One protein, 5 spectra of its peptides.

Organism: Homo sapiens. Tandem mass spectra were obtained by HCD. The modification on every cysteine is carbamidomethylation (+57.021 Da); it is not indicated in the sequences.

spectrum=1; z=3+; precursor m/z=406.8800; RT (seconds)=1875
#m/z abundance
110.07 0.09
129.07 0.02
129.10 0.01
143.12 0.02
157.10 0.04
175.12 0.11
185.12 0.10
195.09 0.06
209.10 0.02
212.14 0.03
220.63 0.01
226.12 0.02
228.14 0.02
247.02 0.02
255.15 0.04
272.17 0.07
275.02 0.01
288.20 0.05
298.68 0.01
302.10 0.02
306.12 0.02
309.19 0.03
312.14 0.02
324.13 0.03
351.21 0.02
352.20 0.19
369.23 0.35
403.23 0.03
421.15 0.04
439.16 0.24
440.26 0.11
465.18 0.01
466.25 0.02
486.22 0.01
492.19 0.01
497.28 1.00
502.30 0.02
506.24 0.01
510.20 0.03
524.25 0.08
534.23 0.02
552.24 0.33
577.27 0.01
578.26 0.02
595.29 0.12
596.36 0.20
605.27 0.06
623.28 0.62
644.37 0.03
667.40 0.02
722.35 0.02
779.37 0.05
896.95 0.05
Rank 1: HGEDLAVGAPPR
Confidence in the match: 99%
Annotated peaks:
y5	497.28
b6	623.28
y3	369.23
b5	552.24
b4	439.16
y6	596.36
y3-NH3	352.20
a6	595.29
y1	175.12
y4	440.26
y3 2+	185.12
imm. H	110.07
a5	524.25
y2	272.17
b6-H2O	605.27
b2	195.09
b8	779.37
b4-H2O	421.15
VG internal	157.10
y2-NH3	255.15
b3	324.13
y3-H2O	351.21
b5-H2O	534.23
y7	667.40
GA internal	129.07
b3-H2O	306.12
AVG internal	228.14
GED internal	302.10
GAP internal	226.12
b7	722.35
b6 2+	312.14
y6 2+	298.68
y4 2+	220.63
VG-CO internal	129.10

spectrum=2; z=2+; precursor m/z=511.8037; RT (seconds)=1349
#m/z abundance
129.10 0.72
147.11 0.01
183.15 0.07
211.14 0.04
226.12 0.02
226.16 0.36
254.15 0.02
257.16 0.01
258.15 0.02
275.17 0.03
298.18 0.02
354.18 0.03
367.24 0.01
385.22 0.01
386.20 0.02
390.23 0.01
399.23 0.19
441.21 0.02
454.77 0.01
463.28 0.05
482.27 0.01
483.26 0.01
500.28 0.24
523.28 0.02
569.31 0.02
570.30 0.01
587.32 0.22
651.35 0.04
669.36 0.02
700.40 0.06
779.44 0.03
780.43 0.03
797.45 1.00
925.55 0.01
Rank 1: PKPISPQQK
Confidence in the match: 99%
Annotated peaks:
y7	797.45
y1-H2O	129.10
b2	226.16
y4	500.28
y5	587.32
y7 2+	399.23
PI-CO internal	183.15
y6	700.40
y8 2+	463.28
PI internal	211.14
PISPQQ internal	651.35
y7-NH3	780.43
y2	275.17
PQQ internal	354.18
y7-H2O	779.44
PIS internal	298.18
PQ internal	226.12
y2-NH3	258.15
y3-NH3	386.20
y5-H2O	569.31
SPQQ internal	441.21
y4-NH3	483.26
y1	147.11
y2-H2O	257.16
y4-H2O	482.27
y8	925.55
y8-NH3 2+	454.77
y7-H2O 2+	390.23
y3-H2O	385.22

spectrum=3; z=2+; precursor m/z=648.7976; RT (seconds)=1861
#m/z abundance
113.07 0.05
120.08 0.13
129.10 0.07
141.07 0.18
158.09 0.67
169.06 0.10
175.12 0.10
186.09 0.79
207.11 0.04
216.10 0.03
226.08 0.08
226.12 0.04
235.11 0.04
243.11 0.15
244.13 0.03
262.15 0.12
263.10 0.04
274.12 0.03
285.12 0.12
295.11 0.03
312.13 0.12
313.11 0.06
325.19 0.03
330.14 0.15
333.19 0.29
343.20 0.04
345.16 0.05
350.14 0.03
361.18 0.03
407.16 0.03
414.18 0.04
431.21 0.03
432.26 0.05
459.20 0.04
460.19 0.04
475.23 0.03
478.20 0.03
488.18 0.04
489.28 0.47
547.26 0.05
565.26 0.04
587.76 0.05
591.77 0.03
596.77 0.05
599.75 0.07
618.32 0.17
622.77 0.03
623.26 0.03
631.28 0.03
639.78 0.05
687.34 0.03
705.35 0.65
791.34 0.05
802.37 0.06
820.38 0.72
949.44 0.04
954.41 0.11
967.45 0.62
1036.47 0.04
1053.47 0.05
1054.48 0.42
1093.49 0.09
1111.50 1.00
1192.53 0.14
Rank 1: NAGSFDSEGVASR
Confidence in the match: 99%
Annotated peaks:
y11	1111.50
b2	186.09
y8	820.38
a2	158.09
y7	705.35
y9	967.45
y5	489.28
y10	1054.48
y3	333.19
y6	618.32
b3	243.11
b4	330.14
imm. F	120.08
y2	262.15
b4-H2O	312.13
b2-NH3	169.06
y1	175.12
y11-H2O	1093.49
b3-NH3	226.08
y8-H2O	802.37
b4-NH3	313.11
y4	432.26
y11-H2O 2+	547.26
b5-H2O	459.20
FD internal	263.10
SF internal	235.11
y10-H2O	1036.47
SF-CO internal	207.11
b5-NH3	460.19
y9-H2O	949.44
AGS internal	216.10
GSFD internal	407.16
SFD internal	350.14
y9-H2O 2+	475.23
y7-H2O	687.34
y12 2+	591.77

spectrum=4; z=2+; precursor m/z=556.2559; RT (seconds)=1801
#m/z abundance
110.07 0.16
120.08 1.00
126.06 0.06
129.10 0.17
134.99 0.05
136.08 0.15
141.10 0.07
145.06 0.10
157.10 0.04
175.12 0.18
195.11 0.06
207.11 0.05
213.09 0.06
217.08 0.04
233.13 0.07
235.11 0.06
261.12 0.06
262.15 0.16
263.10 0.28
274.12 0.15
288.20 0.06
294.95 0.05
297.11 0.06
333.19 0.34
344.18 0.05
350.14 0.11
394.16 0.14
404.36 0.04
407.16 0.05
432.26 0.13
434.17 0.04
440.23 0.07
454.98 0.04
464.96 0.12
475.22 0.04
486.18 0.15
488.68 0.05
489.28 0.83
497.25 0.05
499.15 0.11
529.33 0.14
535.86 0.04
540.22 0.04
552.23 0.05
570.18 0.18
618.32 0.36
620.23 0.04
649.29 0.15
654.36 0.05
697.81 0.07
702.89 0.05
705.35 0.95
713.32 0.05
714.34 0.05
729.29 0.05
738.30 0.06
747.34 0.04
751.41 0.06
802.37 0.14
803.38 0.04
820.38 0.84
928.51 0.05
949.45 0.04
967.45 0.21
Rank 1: GSFDSEGVASR
Confidence in the match: 99%
Annotated peaks:
imm. F	120.08
y7	705.35
y8	820.38
y5	489.28
y6	618.32
y3	333.19
FD internal	263.10
y9	967.45
y1	175.12
GV-CO internal	129.10
y2	262.15
b3-H2O	274.12
y8-H2O	802.37
y4	432.26
SFD internal	350.14
b2	145.06
SF internal	235.11
b4	407.16
y7-H2O 2+	344.18
SF-CO internal	207.11
y9-H2O 2+	475.22
SE internal	217.08
GV internal	157.10

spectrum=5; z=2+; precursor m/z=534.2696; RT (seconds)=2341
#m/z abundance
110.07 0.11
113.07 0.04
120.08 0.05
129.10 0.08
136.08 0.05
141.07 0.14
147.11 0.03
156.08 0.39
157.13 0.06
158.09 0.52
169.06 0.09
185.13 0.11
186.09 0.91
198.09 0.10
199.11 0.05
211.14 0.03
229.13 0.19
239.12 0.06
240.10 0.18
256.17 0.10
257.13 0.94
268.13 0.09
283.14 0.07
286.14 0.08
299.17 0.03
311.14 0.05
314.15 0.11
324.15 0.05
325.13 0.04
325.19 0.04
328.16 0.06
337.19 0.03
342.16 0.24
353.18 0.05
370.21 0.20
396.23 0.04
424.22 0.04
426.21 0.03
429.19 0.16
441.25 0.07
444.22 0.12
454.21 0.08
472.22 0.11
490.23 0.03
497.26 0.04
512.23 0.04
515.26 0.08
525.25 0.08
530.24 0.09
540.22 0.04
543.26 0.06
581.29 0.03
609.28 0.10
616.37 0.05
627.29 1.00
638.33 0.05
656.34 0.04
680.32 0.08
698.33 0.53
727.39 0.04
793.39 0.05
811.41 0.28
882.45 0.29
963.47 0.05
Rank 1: NAALAPTSWH
Confidence in the match: 99%
Annotated peaks:
y5	627.29
b3	257.13
b2	186.09
y6	698.33
a2	158.09
y1	156.08
y8	882.45
y7	811.41
y2	342.16
b4	370.21
a3	229.13
b3-NH3	240.10
y3	429.19
AL internal	185.13
PTSW internal	472.22
y5 2+	314.15
imm. H	110.07
y5-H2O	609.28
AAL internal	256.17
y4	530.24
PTS-H2O internal	268.13
b2-NH3	169.06
y6-H2O	680.32
PTS internal	286.14
b5	441.25
b3-H2O	239.12
AL-CO internal	157.13
b4-NH3	353.18
y2-H2O	324.15
PT internal	199.11
y4-H2O	512.23
b5-NH3	424.22

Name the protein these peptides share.
Protein cordon-bleu (COBL, O75128).

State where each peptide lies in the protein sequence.
NAGSFDSEGVASR (563-575), GSFDSEGVASR (565-575), NAALAPTSWH (680-689), PKPISPQQK (811-819), HGEDLAVGAPPR (940-951).

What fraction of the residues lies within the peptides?
3% (44 of 1261 residues).